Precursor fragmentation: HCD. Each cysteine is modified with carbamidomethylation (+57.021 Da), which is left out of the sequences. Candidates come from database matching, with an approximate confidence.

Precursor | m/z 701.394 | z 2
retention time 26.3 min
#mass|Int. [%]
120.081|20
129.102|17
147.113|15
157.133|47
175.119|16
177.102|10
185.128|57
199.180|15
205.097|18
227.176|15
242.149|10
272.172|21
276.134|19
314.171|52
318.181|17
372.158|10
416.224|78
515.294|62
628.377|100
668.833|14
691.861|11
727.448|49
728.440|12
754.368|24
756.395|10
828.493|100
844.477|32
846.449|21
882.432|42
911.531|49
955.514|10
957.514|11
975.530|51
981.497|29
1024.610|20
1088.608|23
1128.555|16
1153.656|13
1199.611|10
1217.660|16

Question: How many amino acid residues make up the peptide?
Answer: Number of residues: 13.

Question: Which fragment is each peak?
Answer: y8+ at 828.493, y6+ at 628.377, y4+ at 416.224, y5+ at 515.294, b2+ at 185.128, b3+ at 314.171, y9+ at 975.530, y9-CH4SO+ at 911.531, y7+ at 727.448, a2+ at 157.133, y10+ at 1088.608, y2+ at 272.172, y10-CH4SO+ at 1024.610, y1+ at 175.119, y11+ at 1217.660, y11-CH4SO+ at 1153.656, y9-H2O+ at 957.514, b7-H2O+ at 756.395

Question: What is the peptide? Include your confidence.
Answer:
1. ALELM[Oxidation]TVLVGSPR (confidence 99%)

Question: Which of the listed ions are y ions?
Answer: y1, y2, y4, y5, y6, y7, y8, y9, y10 and y11.

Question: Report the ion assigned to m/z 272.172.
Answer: The m/z 272.172 peak is y2+, meaning the last 2 residues (PR), charge 1+.

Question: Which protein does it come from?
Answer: Galactokinase (GALK1, P51570), residues 56 to 68.